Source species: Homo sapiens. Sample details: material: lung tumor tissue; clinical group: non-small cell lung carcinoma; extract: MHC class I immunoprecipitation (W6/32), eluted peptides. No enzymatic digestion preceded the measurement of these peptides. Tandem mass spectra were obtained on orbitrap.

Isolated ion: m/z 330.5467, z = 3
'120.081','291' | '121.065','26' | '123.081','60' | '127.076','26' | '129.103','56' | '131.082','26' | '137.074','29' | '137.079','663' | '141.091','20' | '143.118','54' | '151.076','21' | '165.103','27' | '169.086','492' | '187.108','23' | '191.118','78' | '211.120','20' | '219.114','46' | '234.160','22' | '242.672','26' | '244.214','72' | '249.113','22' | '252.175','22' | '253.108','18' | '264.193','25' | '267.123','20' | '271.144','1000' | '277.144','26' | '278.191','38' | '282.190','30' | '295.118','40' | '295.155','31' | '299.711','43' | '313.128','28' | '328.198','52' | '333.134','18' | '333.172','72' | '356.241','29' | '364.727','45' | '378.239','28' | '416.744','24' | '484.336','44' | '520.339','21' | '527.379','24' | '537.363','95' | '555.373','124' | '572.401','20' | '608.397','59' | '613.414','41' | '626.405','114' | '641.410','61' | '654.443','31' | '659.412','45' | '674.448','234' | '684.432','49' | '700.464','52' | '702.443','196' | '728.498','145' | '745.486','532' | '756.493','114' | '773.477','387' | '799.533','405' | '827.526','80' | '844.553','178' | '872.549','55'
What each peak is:
ion	m/z
b3 +RAK	356.241
b4 +K	484.336
b4++	242.672
b5 +A	555.373
b5++	278.191
b6 +F	702.443
b7 +A	773.477
b8 +V	872.549
b2-NH3	211.120
b4-NH3++	234.160
b5-H2O	537.363
b6-H2O	684.432
b7-H2O++	378.239
a5	527.379
a6	674.448
a7	745.486
a8	844.553
F immonium	120.081
Peptide candidates: {"RAKKAFAVV": 0.99}
Chemical formula: C46H80N14O10 | Calculated monoisotopic mass: 988.6182 Da | Precursor mass error: +0.1 ppm | Intensity explained: 35% | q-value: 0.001 | Protein: Fucose mutarotase (FUOM, A2VDF0) | Position in protein: 122-130 | Species: Homo sapiens